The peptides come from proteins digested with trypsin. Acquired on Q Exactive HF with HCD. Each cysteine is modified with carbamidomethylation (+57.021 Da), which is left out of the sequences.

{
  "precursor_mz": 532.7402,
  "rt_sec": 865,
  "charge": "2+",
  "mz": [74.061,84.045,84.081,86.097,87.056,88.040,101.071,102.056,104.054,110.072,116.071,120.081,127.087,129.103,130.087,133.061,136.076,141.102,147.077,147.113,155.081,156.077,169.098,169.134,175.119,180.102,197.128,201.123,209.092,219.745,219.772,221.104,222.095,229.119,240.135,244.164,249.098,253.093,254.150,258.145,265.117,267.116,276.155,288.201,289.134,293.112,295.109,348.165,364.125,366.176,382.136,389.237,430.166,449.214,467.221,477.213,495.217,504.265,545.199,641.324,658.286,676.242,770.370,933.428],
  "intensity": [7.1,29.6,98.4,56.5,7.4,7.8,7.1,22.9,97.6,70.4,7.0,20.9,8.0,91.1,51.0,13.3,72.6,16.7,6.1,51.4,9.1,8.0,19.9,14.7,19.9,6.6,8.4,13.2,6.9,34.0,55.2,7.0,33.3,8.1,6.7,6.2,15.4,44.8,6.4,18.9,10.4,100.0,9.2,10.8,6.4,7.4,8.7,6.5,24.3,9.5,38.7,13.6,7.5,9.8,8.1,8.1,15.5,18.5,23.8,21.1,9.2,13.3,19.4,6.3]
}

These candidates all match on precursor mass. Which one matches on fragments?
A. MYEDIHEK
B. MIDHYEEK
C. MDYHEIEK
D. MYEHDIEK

D

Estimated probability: 0.99
Ion assignments:
267.12: a(2)+
84.08: immonium K-NH3
104.05: immonium M
129.10: y(1)-H2O+
136.08: immonium Y
110.07: immonium H
86.10: immonium L/I
147.11: y(1)+
130.09: y(1)-NH3+
253.09: internal-HD
382.14: internal-EHD
84.05: immonium E-H2O
364.13: internal-EHD-H2O
545.20: internal-YEHD
102.06: immonium E
641.32: y(5)+
770.37: y(6)+
258.15: y(2)-H2O+
504.27: y(4)+
495.22: internal-EHDI
389.24: y(3)+
676.24: b(5)+
201.12: internal-DI-CO
265.12: internal-YE-CO
366.18: internal-HDI
276.16: y(2)+
295.11: b(2)+
229.12: internal-DI
467.22: y(7)++
88.04: immonium D
293.11: internal-YE
933.43: y(7)+